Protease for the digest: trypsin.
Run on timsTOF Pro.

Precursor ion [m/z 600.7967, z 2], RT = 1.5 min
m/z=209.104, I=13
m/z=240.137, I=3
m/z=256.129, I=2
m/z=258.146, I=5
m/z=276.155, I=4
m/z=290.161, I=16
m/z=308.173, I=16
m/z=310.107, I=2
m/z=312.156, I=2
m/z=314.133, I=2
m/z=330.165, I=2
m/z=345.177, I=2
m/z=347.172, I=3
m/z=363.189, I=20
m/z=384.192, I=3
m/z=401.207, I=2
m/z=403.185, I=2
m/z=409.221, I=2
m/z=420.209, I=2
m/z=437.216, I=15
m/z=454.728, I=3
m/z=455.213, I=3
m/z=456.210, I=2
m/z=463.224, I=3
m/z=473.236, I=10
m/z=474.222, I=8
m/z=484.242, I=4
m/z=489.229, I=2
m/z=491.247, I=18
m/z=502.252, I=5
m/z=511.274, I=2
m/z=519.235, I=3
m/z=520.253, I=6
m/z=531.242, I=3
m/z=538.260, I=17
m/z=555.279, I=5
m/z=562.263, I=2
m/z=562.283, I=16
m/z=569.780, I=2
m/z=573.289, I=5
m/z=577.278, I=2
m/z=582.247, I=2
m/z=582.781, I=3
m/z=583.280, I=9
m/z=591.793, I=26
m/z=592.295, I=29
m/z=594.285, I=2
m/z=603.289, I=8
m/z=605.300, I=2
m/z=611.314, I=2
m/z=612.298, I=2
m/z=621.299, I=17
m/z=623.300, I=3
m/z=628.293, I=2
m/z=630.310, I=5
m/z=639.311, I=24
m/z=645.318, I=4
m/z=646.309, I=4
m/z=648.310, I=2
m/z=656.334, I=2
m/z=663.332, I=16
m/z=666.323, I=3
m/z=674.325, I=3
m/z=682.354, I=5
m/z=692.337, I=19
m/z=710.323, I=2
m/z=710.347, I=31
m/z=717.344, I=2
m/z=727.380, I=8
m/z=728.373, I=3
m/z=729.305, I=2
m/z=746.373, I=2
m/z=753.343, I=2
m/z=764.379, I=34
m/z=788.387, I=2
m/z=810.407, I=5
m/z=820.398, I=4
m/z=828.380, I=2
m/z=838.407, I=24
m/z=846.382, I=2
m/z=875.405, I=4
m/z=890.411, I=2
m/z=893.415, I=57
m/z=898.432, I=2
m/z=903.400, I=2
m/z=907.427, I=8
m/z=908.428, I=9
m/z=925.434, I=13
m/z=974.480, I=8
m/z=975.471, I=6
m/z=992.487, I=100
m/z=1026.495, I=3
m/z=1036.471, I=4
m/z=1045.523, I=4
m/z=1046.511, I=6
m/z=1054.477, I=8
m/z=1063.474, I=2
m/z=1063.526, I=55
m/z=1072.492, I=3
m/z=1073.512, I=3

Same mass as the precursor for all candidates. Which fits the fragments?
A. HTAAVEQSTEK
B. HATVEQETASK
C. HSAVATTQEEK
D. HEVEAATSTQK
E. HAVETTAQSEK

Which one? E, HAVETTAQSEK. Per candidate, the matched b and y ions number 7 for A, 8 for B, 5 for C, 2 for D and 19 for E.

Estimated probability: 99%
Fragment ions: 992.487 -> y9, 893.415 -> y8, 1063.526 -> y10, 764.379 -> y7, 710.347 -> b7, 592.295 -> prec-18^2+i, 591.793 -> prec-18^2, 639.311 -> b6, 838.407 -> b8, 363.189 -> y3, 692.337 -> b7-18, 491.247 -> y4, 621.299 -> b6-18, 538.260 -> b5, 290.161 -> b3-18, 562.283 -> y5, 308.173 -> b3, 663.332 -> y6, 437.216 -> b4, 209.104 -> b2, 925.434 -> b9, 473.236 -> y4-18, 908.428 -> b9-18+i, 974.480 -> y9-18, 907.427 -> b9-18, 474.222 -> y4-17, 1054.477 -> b10, 975.471 -> y9-17, 1046.511 -> y10-17, 520.253 -> b5-18, 682.354 -> a7, 810.407 -> a8, 258.146 -> y2-18, 1036.471 -> b10-18, 1045.523 -> y10-18, 646.309 -> y6-17, 875.405 -> y8-18, 820.398 -> b8-18, 645.318 -> y6-18, 276.155 -> y2, 463.224 -> b9^2, 519.235 -> b10-17^2, 403.185 -> internal ETTA, 345.177 -> y3-18, 611.314 -> a6, 746.373 -> y7-18, 312.156 -> internal VET-18, 330.165 -> internal VET, 409.221 -> a4